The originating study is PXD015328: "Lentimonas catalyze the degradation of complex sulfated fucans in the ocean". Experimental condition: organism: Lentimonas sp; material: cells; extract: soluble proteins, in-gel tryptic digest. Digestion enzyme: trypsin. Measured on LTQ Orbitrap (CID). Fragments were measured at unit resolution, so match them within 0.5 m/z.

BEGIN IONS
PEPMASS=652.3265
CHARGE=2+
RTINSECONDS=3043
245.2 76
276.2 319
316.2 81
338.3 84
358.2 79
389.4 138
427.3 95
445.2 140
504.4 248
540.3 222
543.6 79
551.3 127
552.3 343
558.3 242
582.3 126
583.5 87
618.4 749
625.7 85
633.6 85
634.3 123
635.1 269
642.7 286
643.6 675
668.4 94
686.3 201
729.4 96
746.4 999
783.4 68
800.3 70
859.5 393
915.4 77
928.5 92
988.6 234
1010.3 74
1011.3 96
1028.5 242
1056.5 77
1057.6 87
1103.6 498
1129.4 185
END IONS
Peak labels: 276.2: y2; 389.4: y3; 504.4: y4; 618.4: y5; 746.4: y6; 859.5: y7; 988.6: y8; 1103.6: y9; 552.3: y9²⁺; 316.2: b3; 445.2: b4; 558.3: b5; 686.3: b6; 800.3: b7; 915.4: b8; 1028.5: b9; 729.4: y6-NH3; 427.3: b4-H2O; 540.3: b5-H2O; 668.4: b6-H2O; 783.4: b7-NH3; 643.6: parent-H2O²⁺
Proposed sequence: SLDELQNDITR (prob. 99%)
Modified residues: none; Chemical formula: C53H90N16O22; Precursor mass error: -2.4 ppm; Matched intensity: 75%; Precursor neutral mass: 1302.638 Da